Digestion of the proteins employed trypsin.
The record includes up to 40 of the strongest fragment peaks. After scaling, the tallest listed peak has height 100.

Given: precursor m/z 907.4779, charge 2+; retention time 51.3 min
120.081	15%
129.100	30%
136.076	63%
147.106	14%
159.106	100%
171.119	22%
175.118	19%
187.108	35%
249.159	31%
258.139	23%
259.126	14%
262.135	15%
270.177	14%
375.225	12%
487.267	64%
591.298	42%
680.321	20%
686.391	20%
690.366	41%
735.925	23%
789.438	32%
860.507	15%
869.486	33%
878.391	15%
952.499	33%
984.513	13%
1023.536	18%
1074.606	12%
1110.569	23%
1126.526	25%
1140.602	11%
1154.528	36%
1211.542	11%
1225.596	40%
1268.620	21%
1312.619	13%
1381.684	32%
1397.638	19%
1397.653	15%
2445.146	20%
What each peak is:
487.267 → y4
869.486 → y8
984.513 → y9
1140.602 → y10
270.177 → b3
187.108 → y2-NH3
120.081 → imm. F
ID: VAVFQEK(fo)DPATLPWGK, probability 0.40